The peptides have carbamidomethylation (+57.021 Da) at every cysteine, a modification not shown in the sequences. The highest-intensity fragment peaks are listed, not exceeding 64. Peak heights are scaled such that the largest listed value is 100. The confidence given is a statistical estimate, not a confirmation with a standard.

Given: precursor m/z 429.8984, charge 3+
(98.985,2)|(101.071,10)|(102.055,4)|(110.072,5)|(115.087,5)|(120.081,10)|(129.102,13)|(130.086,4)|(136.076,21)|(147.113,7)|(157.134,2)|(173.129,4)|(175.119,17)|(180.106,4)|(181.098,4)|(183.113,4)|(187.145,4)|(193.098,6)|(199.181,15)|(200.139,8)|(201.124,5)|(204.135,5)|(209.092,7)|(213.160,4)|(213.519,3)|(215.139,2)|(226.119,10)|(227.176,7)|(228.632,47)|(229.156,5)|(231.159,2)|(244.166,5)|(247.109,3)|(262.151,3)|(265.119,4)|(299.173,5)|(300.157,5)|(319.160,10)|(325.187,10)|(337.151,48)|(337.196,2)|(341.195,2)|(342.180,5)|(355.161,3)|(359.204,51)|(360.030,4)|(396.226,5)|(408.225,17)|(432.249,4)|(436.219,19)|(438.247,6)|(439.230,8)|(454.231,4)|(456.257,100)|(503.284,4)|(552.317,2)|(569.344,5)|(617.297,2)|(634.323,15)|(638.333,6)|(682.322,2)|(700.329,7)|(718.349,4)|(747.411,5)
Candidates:
1) EPQVYTLPPSR at M+1 90%
PTMs: none; Elemental formula: C58H91N15O18; Calculated monoisotopic mass: 1285.6667 Da; Matched intensity: 68%; Order not fixed by the main ion series: E1-Q3
Marked peaks: 101.071 imm. Q, 102.055 a1, 136.076 imm. Y, 175.119 y1, 180.106 y3(2+), 187.145 TL-CO internal, 209.092 b2-H2O, 215.139 TL internal, 226.119 PQ internal, 228.632 y4(2+), 247.109 YT-H2O internal, 262.151 y2, 265.119 YT internal, 325.187 PQV internal, 337.151 b3-H2O, 341.195 y3-H2O, 342.180 y3-NH3, 355.161 b3, 359.204 y3, 408.225 y7-H2O(2+), 436.219 b4-H2O, 438.247 y4-H2O, 439.230 y4-NH3, 454.231 b4, 456.257 y4, 552.317 y5-NH3, 569.344 y5, 617.297 b5, 700.329 b6-H2O

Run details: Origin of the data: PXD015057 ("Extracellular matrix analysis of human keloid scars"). The sample analysed here came from Homo sapiens. Experimental condition: material: dermis (de-epithelialized skin); extract: 0.5 M sodium chloride (loosely bound ECM fraction). Protease for the digest: trypsin. The mass spectrometer was Q Exactive.